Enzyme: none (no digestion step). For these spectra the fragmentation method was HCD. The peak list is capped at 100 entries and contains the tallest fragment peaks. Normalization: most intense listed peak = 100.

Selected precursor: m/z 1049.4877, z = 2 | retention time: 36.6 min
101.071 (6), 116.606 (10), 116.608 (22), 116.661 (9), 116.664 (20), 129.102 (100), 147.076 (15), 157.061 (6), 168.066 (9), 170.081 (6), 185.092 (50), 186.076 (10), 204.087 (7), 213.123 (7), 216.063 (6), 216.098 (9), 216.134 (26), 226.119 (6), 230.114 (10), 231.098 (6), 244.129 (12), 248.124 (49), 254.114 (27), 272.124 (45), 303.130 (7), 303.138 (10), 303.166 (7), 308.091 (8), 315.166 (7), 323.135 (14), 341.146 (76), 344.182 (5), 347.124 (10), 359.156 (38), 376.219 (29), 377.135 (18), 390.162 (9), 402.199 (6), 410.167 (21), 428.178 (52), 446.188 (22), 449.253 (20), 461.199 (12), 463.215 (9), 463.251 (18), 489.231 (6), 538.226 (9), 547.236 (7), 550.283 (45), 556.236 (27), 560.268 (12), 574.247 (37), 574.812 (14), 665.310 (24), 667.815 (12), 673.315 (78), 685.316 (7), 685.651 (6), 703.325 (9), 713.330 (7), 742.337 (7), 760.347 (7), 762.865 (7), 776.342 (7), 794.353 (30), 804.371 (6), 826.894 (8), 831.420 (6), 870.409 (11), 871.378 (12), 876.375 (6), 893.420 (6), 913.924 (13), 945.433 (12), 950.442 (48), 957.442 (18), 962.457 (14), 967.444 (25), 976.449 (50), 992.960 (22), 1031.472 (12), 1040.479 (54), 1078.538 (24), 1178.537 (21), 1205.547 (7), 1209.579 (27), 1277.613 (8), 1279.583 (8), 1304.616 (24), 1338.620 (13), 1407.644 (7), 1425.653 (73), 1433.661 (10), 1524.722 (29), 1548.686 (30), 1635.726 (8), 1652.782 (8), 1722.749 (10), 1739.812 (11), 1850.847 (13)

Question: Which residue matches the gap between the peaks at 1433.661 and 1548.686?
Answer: Peak-to-peak difference 115.025; matches aspartate (D), residue mass 115.027.

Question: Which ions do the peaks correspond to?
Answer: 147.076 (y1), 248.124 (y2), 376.219 (y3), 463.251 (y4), 550.283 (y5), 665.310 (y6), 794.353 (y7), 893.420 (y8), 950.442 (y9), 1078.538 (y10), 1209.579 (y11), 1338.620 (y12), 1425.653 (y13), 713.330 (y13 2+), 1524.722 (y14), 762.865 (y14 2+), 1652.782 (y15), 826.894 (y15 2+), 1739.812 (y16), 870.409 (y16 2+), 913.924 (y17 2+), 957.442 (y18 2+), 992.960 (y19 2+), 185.092 (b2), 272.124 (b3), 359.156 (b4), 446.188 (b5), 574.247 (b6), 673.315 (b7), 760.347 (b8), 1205.547 (b12), 1304.616 (b13), 1433.661 (b14), 1548.686 (b15), 1635.726 (b16), 1722.749 (b17), 1850.847 (b18), 976.449 (b19 2+), 230.114 (y2-H2O), 231.098 (y2-NH3), 776.342 (y7-H2O), 1407.644 (y13-H2O), 254.114 (b3-H2O), 341.146 (b4-H2O), 428.178 (b5-H2O), 556.236 (b6-H2O), 742.337 (b8-H2O), 871.378 (b9-H2O), 967.444 (b19-H2O 2+), 244.129 (a3), 1040.479 (p-H2O 2+), 216.098 (int(SQ)), 216.134 (int(SK)), 303.130 (int(SSQ)), 303.166 (int(SSK)), 315.166 (int(SQV)), 390.162 (int(SSSQ)), 402.199 (int(SSQV)), 101.071 (immonium Q)

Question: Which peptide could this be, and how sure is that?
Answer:
#1 [+42.0106]-AASSSQVSEMKGVEDSSKTQ - 0.99

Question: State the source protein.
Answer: Proline-rich transmembrane protein 2 (Prrt2, E9PUL5), residues 2 to 21.

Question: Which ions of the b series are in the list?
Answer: b2, b3, b4, b5, b6, b7, b8, b12, b13, b14, b15, b16, b17, b18 and b19.